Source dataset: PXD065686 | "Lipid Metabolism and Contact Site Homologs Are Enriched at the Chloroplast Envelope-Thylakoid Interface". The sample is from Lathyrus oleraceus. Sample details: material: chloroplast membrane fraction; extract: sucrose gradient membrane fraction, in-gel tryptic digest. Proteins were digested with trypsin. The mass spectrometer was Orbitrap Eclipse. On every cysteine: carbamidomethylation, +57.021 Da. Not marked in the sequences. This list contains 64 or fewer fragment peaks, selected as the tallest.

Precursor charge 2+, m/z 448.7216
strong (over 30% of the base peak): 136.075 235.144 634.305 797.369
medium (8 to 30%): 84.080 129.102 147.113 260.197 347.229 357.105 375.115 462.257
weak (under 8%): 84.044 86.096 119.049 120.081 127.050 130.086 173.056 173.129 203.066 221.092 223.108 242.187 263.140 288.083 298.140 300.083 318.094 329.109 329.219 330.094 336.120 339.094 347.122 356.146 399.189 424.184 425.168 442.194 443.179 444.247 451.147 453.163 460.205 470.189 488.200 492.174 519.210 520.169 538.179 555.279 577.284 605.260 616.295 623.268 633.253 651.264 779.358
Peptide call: VYGDDSLK, 0.99
Modifications: none; Formula: C39H61N9O15; Calculated mass: 895.4287 Da; Bonds covered: 7 of 7; From protein: Outer envelope pore protein 24, chloroplastic (OEP24, O49929); Protein positions: 155-162; Protein's organism: Pisum sativum; Neutral mass: 895.429 Da; Order taken from the database: none
Peak identities: 147.113: y1 | 260.197: y2 | 347.229: y3 | 462.257: y4 | 577.284: y5 | 634.305: y6 | 797.369: y7 | 399.189: y7^2 | 263.140: b2 | 129.102: y1-18 | 130.086: y1-17 | 242.187: y2-18 | 329.219: y3-18 | 444.247: y4-18 | 616.295: y6-18 | 779.358: y7-18 | 235.144: a2 | 173.056: int(GD) | 203.066: int(DS) | 221.092: int(YG) | 288.083: int(GDD) | 300.083: int(DDS-18) | 318.094: int(DDS) | 336.120: int(YGD) | 375.115: int(GDDS) | 451.147: int(YGDD) | 84.080: Imm-K-17 | 86.096: Imm-L/I | 136.075: Imm-Y